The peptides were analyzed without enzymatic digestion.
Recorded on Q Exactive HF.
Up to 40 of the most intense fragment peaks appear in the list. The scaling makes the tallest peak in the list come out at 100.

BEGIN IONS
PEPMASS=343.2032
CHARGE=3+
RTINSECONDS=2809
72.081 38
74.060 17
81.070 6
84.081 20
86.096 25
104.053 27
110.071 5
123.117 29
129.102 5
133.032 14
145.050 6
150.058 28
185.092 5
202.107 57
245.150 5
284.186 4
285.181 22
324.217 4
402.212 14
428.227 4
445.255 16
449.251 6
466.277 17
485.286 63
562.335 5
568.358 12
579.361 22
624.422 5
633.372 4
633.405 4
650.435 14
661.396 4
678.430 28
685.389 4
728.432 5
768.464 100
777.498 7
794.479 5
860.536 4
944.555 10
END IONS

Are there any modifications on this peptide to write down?
No modification to report.

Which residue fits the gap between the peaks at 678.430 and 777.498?
The observed gap, 99.068, agrees with the residue mass of valine (V), 99.068.

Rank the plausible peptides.
KSIHIVVTM
Confidence in the match: 99%

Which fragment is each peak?
72.081: immonium V, 74.060: immonium T, 84.081: immonium K-NH3, 86.096: immonium L/I, 104.053: immonium M, 110.071: immonium H, 150.058: y1, 466.277: b4, 579.361: b5, 650.435: a6, 678.430: b6, 777.498: b7, 860.536: b8-H2O

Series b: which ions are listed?
b4, b5, b6 and b7.

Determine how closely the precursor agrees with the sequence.
-1.8 ppm, based on a calculated m/z of 343.2038.